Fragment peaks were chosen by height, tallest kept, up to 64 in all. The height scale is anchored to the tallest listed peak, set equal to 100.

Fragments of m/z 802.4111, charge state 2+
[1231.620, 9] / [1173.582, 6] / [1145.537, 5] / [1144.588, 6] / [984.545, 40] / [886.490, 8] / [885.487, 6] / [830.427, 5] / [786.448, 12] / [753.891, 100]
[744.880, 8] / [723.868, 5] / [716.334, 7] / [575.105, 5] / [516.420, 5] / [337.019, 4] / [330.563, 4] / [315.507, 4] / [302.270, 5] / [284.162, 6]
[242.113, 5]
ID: LSTASC[Carbamidomethyl]PTPK[Lactyl]VQSR
P(correct): 35%
Assignments:
[1231.620, 9] <y10> / [1173.582, 6] <unknown> / [1145.537, 5] <unknown> / [1144.588, 6] <y9> / [984.545, 40] <y8> / [886.490, 8] <unknown> / [885.487, 6] <unknown> / [830.427, 5] <unknown> / [786.448, 12] <y6> / [753.891, 100] <unknown>
[744.880, 8] <unknown> / [723.868, 5] <unknown> / [716.334, 7] <unknown> / [575.105, 5] <unknown> / [516.420, 5] <unknown> / [337.019, 4] <unknown> / [330.563, 4] <unknown> / [315.507, 4] <unknown> / [302.270, 5] <unknown> / [284.162, 6] <b3-H2O>
[242.113, 5] <unknown>

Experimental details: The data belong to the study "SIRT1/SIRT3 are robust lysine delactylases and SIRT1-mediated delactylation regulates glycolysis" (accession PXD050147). In terms of species, the sample is from Homo sapiens. The study asks whether the sirtuins SIRT1 and SIRT3 remove lysine lactylation (Kla) and which proteins they target. Proteins from wild-type, SIRT1 knockout and SIRT3 knockout HepG2 cells were digested, and lactylated or acetylated peptides were enriched with pan-specific antibodies and quantified. Sample details: strain: HepG2; material: cells; health: hepatoblastoma; genotype: SIRT1 knockout; extract: lysine lactylation peptide enrichment (pan anti-Kla). Proteins were digested with trypsin. Precursors were fragmented using HCD; instrument: Q Exactive HF.